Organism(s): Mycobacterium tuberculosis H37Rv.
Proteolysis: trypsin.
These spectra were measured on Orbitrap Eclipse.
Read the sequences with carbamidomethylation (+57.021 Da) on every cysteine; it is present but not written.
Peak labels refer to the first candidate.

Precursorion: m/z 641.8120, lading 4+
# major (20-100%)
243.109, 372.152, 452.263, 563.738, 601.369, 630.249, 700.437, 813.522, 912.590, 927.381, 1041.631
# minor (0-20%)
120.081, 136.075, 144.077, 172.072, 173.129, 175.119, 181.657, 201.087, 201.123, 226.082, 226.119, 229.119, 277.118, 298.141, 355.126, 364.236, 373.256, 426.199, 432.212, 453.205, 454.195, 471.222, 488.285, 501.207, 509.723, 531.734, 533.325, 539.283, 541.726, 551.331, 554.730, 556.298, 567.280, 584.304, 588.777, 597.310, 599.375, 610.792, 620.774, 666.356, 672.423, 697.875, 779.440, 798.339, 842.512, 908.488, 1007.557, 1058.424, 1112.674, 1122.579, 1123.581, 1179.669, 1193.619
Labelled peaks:
m/z 298.14: int(EPA)
m/z 452.26: y4
m/z 501.21: b4
m/z 551.33: y5
m/z 597.31: y11++
m/z 620.77: b11-H2O++
m/z 630.25: b5
m/z 666.36: y6
m/z 779.44: y7
m/z 798.34: b7
m/z 908.49: y8
m/z 927.38: b8
m/z 1007.56: y9
m/z 1058.42: b9
m/z 1122.58: y10
m/z 1123.58: y10 iso1
m/z 1193.62: y11
Hits: {"RNDDEPAEMLSIADVEIDVPAHK": "99%"}
Modifications: none | Elemental formula: C108H174N30O40S | Precursor mass error: -1.4 ppm | Protein match: DNA-binding response regulator MtrA (mtrA, P9WGM7) | Residues: 122-144
Probably co-isolated: NGAEVLVLDVVR/2 at m/z 642.37, with b2 172.07, y1 175.12, b3 243.11, b4 372.15, y3 373.26, b5 471.22, y4 488.29, b6 584.30, y5 601.37, y6 700.44, y7 813.52, y8 912.59, y9 1041.63, y10 1112.67